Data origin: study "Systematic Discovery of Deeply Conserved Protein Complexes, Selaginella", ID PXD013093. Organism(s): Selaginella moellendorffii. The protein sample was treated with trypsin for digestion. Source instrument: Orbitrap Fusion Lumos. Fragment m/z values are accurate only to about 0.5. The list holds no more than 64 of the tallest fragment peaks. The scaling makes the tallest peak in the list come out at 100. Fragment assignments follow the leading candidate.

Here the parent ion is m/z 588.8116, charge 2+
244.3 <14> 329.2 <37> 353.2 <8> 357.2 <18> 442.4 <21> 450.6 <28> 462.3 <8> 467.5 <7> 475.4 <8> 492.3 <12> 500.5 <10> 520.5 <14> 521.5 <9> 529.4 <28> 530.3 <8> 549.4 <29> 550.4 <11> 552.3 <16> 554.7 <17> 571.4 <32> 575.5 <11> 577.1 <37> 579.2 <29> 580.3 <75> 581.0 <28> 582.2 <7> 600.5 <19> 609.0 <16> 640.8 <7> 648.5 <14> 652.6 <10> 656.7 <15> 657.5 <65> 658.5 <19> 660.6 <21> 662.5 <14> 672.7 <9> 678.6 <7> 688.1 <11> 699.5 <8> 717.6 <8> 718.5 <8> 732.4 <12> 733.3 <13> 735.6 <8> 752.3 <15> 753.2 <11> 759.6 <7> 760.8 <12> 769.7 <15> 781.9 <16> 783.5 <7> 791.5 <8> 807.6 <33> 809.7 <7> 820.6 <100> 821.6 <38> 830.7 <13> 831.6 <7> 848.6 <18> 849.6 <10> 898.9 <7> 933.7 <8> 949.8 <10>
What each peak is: 442.4 = y4, 529.4 = y5, 600.5 = y6, 657.5 = y7, 820.6 = y8, 933.7 = y9, 467.5 = y9++, 244.3 = b2, 357.2 = b3, 520.5 = b4, 648.5 = b6, 735.6 = b7, 848.6 = b8, 717.6 = b7-H2O, 492.3 = a4, 329.2 = y3 or a3, 580.3 = parent-H2O++, 530.3 = y5 isotope, 658.5 = y7 isotope, 821.6 = y8 isotope, 849.6 = b8 isotope
Assignment: WGIYGASLPGR
Conf.: 99%
Monoisotopic mass: 1175.6087 Da
Error: -0.1 ppm
Bond coverage: 7 of 10
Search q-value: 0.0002
Neutral mass: 1175.609 Da
Order not fixed by the main ion series: W1-G2, P9-R11